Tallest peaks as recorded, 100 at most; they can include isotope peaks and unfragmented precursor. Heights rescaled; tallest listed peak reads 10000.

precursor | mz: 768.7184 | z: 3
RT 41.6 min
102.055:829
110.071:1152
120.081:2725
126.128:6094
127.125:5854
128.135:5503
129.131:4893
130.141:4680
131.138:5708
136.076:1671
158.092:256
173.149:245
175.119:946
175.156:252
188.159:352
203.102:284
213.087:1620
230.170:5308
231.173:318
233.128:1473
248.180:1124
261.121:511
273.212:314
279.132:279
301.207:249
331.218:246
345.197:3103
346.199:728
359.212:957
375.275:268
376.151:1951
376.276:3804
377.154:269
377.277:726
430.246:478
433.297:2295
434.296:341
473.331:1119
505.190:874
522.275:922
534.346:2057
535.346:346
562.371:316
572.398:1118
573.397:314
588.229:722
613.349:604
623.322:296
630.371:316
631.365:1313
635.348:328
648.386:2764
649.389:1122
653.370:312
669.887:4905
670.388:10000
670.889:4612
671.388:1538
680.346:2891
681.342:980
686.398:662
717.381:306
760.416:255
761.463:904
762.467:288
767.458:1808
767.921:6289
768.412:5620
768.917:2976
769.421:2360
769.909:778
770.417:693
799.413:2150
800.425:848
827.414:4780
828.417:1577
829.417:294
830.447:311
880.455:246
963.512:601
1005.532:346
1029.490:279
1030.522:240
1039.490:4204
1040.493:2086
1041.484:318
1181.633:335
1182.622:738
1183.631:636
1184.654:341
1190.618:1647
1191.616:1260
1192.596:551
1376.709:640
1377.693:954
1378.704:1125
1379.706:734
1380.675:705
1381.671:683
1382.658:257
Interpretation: [TMT6plex]-EYTGFPDPYDELNTGK[TMT6plex]
Certainty: 99%
Alternatives: none found
Modified residues: a TMT 6/10/11-plex tag on the N-terminus and a TMT 6/10/11-plex tag on K16
Elemental formula: C99[13C]8H156N20[15N]2O34
Monoisotopic mass: 2303.1363 Da
Precursor error: -1.3 ppm
Bonds covered: 13 of 15
From protein: Myoferlin (MYOF, Q9NZM1)
Order not shown by the fragments: P8-Y9, D10-E11
Annotated peaks:
mz,ion
126.128,reporter ion
127.125,reporter ion
131.138,reporter ion
128.135,reporter ion
230.170,cleaved tag
129.131,reporter ion
827.414,b5
130.141,reporter ion
1039.490,b7
376.276,y1
680.346,b4
648.386,y4
120.081,immonium F
433.297,y2
799.413,a5
1040.493,b7 M+1
534.346,y3
376.151,internal DPY
136.076,immonium Y
828.417,b5 M+1
631.365,y4-NH3
649.389,y4 M+1
359.212,b1
522.275,b2
761.463,y5
505.190,internal PYDE
102.055,immonium E
377.277,y1 M+1
588.229,internal PDPYD
1380.675,y10
1381.671,y10 M+1
535.346,y3 M+1
1005.532,y7
434.296,y2 M+1
231.173,cleaved tag M+1
630.371,y4-H2O
623.322,b3
829.417,b5 M+2
762.467,y5 M+1
377.154,internal DPY M+1
331.218,a1

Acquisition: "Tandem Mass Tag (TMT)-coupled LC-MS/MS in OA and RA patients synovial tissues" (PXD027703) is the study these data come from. Sample species: Homo sapiens. Conditions of this sample: run type: fraction series; material: synovial tissue; mixed groups: rheumatoid arthritis pools and osteoarthritis pools; extract: high pH reversed-phase peptide fraction. Protease for the digest: trypsin. Which instrument and fragmentation? Q Exactive and HCD.